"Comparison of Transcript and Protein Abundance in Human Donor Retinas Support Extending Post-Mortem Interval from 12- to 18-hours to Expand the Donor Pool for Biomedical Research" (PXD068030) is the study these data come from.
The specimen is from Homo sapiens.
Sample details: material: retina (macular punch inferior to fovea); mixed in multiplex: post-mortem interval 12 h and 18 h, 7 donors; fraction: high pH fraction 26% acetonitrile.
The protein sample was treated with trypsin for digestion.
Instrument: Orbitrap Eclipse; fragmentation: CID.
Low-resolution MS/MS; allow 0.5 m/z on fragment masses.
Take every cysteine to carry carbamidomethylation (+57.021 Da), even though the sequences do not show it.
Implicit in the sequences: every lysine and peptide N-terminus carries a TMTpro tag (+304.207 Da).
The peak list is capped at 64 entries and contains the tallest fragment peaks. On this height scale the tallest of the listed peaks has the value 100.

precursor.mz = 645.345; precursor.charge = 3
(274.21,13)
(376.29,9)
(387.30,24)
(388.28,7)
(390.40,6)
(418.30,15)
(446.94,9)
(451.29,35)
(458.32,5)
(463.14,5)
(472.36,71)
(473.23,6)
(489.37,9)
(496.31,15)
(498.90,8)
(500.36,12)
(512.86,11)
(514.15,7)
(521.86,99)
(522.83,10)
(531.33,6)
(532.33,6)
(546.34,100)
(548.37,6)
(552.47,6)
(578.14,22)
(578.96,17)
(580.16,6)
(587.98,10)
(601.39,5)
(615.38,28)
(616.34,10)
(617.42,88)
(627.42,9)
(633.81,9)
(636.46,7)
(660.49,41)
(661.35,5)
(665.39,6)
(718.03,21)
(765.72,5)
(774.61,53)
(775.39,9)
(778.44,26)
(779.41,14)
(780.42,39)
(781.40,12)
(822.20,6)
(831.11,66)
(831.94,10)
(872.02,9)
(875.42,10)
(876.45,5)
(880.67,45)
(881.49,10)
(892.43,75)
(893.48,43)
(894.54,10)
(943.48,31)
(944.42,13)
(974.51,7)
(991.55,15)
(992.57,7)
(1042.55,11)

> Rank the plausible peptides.
SSVSDYVNYDIIVR
Match probability: 99%

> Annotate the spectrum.
274.21 y2 | 387.30 y3 | 388.28 y3 isotope | 446.94 y7^2 | 451.29 a2 | 472.36 b6^2 | 496.31 y8^2 | 500.36 y4 | 512.86 b7-H2O^2 | 521.86 b7^2 | 578.14 y9^2 | 615.38 y5 | 616.34 y5 isotope | 660.49 b9^2 | 665.39 b4 | 718.03 b10^2 | 774.61 b11^2 | 778.44 y6 | 779.41 y6 isotope | 780.42 b5 | 781.40 b5 isotope | 831.11 b12^2 | 875.42 y7-NH3 | 876.45 y7-NH3 isotope | 880.67 b13^2 | 892.43 y7 | 893.48 y7 isotope | 943.48 b6 | 944.42 b6 isotope | 974.51 y8-NH3 | 991.55 y8 | 992.57 y8 isotope | 1042.55 b7

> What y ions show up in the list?
y2, y3, y4, y5, y6, y7, y8 and y9.

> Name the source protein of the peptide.
Sphingosine 1-phosphate receptor 1 (S1PR1, P21453), residues 14 to 27.

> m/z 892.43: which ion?
The annotation at m/z 892.43 is y7, which stands for the last 7 residues (NYDIIVR), charge 1+.

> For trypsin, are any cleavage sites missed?
Missed cleavages: none.